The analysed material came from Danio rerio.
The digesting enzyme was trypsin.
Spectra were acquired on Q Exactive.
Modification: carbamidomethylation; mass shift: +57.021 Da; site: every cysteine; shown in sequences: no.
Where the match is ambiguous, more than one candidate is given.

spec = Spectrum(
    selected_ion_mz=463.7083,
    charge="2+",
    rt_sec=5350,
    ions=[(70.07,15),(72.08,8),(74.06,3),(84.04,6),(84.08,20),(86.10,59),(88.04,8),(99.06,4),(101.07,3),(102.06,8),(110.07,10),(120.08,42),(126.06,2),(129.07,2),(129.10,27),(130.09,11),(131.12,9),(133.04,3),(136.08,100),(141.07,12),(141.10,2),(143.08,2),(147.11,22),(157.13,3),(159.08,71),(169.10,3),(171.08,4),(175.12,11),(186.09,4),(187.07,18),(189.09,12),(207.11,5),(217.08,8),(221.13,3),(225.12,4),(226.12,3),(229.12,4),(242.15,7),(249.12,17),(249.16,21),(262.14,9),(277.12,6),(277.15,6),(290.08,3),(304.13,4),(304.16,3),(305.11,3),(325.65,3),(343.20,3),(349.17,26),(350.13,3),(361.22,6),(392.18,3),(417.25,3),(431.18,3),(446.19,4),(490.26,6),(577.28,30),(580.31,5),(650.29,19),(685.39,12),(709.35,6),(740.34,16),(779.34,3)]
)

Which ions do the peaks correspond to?
- 84.08: imm K-NH3
- 86.10: imm L/I
- 88.04: a1
- 129.10: y1-H2O
- 130.09: y1-NH3
- 136.08: imm Y
- 147.11: y1
- 159.08: a2
- 187.07: b2
- 229.12: int ID
- 249.16: int YI-CO
- 262.14: y2
- 277.15: int YI
- 349.17: y3
- 350.13: b3
- 392.18: int YID
- 431.18: int IDSD
- 446.19: y4-H2O
- 577.28: y5
- 740.34: y6

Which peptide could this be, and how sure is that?
DAYIDSDK [98%]